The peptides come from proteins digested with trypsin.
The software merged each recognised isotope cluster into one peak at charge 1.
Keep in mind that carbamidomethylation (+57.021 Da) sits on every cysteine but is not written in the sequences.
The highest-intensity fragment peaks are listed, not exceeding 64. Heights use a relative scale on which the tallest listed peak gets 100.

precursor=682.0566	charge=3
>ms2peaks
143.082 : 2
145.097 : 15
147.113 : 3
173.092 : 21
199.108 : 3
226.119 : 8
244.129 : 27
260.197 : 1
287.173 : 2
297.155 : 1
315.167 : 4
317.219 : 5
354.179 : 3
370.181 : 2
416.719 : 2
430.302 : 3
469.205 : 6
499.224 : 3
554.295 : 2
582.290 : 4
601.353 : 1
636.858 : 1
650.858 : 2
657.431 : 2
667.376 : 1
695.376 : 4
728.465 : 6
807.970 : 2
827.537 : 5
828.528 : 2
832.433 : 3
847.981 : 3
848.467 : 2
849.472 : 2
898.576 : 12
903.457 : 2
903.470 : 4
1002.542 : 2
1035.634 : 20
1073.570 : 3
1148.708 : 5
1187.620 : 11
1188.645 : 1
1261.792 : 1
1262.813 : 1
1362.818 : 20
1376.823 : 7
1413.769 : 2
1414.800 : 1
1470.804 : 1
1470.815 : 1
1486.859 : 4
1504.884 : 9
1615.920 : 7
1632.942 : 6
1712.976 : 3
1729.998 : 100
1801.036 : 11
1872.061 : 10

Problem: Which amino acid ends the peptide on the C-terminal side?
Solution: The residue is lysine (K).

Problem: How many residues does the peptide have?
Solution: The peptide has 20 residues.

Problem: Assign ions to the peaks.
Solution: 147.113 y_1+ | 260.197 y_2+ | 317.219 y_3+ | 430.302 y_4+ | 657.431 y_6+ | 728.465 y_7+ | 827.537 y_8+ | 898.576 y_9+ | 1035.634 y_10+ | 1148.708 y_11+ | 1261.792 y_12+ | 1376.823 y_13+ | 1504.884 y_14+ | 1632.942 y_15+ | 1729.998 y_16+ | 1801.036 y_17+ | 1872.061 y_18+ | 173.092 b_2+ | 244.129 b_3+ | 315.167 b_4+ | 1486.859 y_14-H2O+ | 1615.920 y_15-NH3+ | 807.970 y_15-H2O++ | 1712.976 y_16-NH3+ | 226.119 b_3-H2O+ | 297.155 b_4-H2O+ | 145.097 a_2+ | 287.173 a_4+ | 143.082 int(AA) | 354.179 int(PQQ) | 469.205 int(PQQD) | 582.290 int(PQQDL) | 695.376 int(PQQDLL)

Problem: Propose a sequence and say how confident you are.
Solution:
1. TAAAPQQDLLHAVANILGIK | 99%

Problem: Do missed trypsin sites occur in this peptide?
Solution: It has none.

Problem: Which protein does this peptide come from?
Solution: Fatty acid synthase (LOC113498344, A0A7E5W0P0, Trichoplusia ni), residues 2015 to 2034.

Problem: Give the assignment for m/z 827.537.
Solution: Identity of m/z 827.537: y_8+ - the last 8 residues (VANILGIK), charge 1+.

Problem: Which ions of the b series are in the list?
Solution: b2, b3 and b4.